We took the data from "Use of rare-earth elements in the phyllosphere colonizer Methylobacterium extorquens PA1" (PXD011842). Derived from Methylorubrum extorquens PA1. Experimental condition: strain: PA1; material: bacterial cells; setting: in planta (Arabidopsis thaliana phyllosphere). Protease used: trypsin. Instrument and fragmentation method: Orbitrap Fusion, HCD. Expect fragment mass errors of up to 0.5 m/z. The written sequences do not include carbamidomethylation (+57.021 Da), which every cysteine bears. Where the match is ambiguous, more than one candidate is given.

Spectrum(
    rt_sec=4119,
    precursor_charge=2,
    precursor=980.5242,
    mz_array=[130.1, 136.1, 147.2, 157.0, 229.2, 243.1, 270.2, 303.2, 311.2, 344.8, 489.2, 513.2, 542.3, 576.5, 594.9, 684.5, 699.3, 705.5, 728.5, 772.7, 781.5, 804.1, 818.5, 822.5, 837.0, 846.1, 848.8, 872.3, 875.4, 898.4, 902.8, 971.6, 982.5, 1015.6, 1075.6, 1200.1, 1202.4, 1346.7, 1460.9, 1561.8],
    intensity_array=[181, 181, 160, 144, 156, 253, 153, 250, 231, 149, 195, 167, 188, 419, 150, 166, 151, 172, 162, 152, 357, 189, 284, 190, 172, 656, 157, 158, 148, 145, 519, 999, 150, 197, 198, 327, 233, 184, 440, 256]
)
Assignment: GVIETGGGTIEKIESWGVK (confidence 0.99)
Mods: none | Formula: C87H142N22O29 | Precursor mass error: +1.3 ppm | Bonds covered: 13 of 18 | Taxon: Methylorubrum extorquens | Neutral mass: 1959.034 Da | Residues the ladder does not order: G1-V2, G8-T9, E11-K12, G17-V18
Explained peaks: {"147.2": "y1 +K", "303.2": "y3 +GV", "489.2": "y4 +W", "576.5": "y5 +S", "705.5": "y6 +E", "818.5": "y7 +I", "1075.6": "y9 +EK", "594.9": "y10++ +I", "1346.7": "y12 +GT", "1460.9": "y14 +GG", "1561.8": "y15 +T", "781.5": "y15++", "846.1": "y16++ +E", "902.8": "y17++ +I", "157.0": "b2 +GV", "270.2": "b3 +I", "130.1": "y1-NH3", "229.2": "y2-NH3", "837.0": "y16-H2O++", "971.6": "p-H2O++"}